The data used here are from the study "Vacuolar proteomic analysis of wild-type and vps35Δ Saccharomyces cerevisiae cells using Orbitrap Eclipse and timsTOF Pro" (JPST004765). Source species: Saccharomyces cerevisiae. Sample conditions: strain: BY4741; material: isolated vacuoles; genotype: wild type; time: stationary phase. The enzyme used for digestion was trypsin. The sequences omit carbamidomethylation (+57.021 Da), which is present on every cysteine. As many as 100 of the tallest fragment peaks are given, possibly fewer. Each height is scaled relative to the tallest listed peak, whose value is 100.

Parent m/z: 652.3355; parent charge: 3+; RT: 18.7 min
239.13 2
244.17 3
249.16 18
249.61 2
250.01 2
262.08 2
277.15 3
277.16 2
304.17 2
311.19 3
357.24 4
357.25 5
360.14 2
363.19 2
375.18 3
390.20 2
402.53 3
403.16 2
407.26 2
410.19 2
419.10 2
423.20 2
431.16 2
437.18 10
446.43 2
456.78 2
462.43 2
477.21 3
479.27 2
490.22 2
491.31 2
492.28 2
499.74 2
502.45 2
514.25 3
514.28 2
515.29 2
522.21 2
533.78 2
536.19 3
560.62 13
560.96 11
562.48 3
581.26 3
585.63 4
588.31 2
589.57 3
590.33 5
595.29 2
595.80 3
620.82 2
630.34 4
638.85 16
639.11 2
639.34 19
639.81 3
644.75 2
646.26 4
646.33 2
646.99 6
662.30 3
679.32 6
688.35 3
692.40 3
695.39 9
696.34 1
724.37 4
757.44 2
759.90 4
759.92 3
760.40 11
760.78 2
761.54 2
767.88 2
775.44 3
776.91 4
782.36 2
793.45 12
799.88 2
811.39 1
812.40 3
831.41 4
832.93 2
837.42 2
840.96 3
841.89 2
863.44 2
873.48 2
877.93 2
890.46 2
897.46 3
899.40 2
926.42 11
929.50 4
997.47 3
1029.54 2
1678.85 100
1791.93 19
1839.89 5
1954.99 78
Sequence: YLCELPIHGAITDDPIK, probability 99%
Formula: C88H139N21O27S
Monoisotopic mass: 1953.9870 Da
Bonds covered: 10 of 16
Protein match: Phosphatidylglycerol phospholipase C (PGC1, Q08959)
Position in protein: 230-246
Precursor neutral mass: 1953.985 Da
Stretches of unproven order: G9-I11, T12-D14, P15-K17
Labelled peaks:
249.16 → a2
277.16 → b2
357.25 → y3
403.16 → internal-LCE
437.18 → b3
533.78 → y10(2+)
590.33 → y11(2+)
630.34 → y12-NH3(2+)
638.85 → y12(2+)
646.33 → p-H2O(3+)
679.32 → b5
688.35 → y6
695.39 → y13(2+)
759.92 → y14(2+)
799.88 → b14(2+)
831.41 → y15-NH3(2+)
929.50 → y9
1678.85 → y15
1791.93 → y16
1954.99 → p